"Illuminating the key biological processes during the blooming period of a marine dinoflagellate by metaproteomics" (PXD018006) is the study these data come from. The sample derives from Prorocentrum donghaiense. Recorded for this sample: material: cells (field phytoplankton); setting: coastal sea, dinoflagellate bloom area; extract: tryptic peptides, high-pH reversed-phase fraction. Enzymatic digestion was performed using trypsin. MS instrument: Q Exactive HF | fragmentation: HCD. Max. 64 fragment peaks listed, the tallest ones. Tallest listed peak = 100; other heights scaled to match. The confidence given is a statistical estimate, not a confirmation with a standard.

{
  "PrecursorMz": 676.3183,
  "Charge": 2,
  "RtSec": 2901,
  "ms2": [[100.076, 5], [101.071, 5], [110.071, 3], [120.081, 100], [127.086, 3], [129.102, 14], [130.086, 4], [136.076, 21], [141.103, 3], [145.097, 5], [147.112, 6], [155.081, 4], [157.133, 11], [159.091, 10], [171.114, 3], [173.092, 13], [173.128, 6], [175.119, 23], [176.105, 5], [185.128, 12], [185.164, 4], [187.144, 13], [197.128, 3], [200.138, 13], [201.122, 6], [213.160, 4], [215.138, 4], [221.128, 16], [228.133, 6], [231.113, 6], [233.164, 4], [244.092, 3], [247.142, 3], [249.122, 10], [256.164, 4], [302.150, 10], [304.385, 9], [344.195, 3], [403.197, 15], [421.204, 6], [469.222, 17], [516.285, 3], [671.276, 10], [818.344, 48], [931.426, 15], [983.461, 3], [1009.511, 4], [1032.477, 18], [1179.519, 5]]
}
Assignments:
- 175.119: y1 +R
- 469.222: y3 +YM
- 671.276: y5 +SD
- 818.344: y6 +F
- 931.426: y7 +I
- 1032.477: y8 +T
- 173.092: b2 +AT
- 421.204: b4 +FT
- 155.081: b2-H2O
- 302.150: b3-H2O
- 403.197: b4-H2O
- 516.285: b5-H2O
- 145.097: a2
- 187.144: TI-CO internal
- 197.128: TI-H2O internal
- 215.138: TI internal
- 221.128: TF-CO internal
- 231.113: TF-H2O internal
- 249.122: TF internal
- 120.081: imm. F
- 136.076: imm. Y
Candidates, best first:
1. ATFTIFSDYMR: 99%
Elemental formula: C62H90N14O18S | Theoretical neutral mass: 1350.6278 Da | Share of listed intensity explained: 69% | Backbone bonds with an ion: 7 of 10 | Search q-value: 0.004 | Neutral mass: 1350.622 Da | Peptide ends: one end was not made by the enzyme | Residues the ladder does not order: A1-T2, S7-D8, Y9-M10